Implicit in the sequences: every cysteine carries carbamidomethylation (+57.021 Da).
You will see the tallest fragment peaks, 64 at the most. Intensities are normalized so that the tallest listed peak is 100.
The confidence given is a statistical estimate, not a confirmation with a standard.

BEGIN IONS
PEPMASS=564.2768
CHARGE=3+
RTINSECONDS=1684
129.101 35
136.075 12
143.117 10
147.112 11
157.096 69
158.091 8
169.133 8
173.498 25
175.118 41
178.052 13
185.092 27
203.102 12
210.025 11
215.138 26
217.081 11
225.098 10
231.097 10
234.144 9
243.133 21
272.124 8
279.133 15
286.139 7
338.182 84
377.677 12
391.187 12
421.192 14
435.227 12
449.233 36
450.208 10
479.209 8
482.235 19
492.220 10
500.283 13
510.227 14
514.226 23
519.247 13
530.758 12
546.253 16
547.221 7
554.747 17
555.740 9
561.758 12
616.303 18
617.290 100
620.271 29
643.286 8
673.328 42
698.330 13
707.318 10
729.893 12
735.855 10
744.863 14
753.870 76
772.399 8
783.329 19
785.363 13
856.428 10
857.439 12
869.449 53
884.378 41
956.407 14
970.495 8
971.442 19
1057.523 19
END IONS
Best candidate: SPPASGHSTPVGPTQDR
Conf.: 99%
Theoretical neutral mass: 1689.8071 Da | Explained intensity: 33% | Cleavages seen: 9 of 16 | Source protein: Protein phosphatase Slingshot homolog 3 (Ssh3, Q8K330) | Species: Mus musculus
Matched peaks: y1 175.118, y4 519.247, y5 616.303, y6 673.328, y7 772.399, y8 869.449, y8²⁺ 435.227, y9 970.495, y10 1057.523, y15²⁺ 753.870, b2 185.092, y1-NH3 158.091, y15-H2O²⁺ 744.863, a2 157.096, internal-STP 286.139, internal-PASGH 450.208

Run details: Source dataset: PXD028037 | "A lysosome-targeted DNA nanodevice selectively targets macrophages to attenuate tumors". Sampled organism(s): Mus musculus. Digested with trypsin. Tandem mass spectra were obtained on Orbitrap Fusion Lumos by means of HCD fragmentation.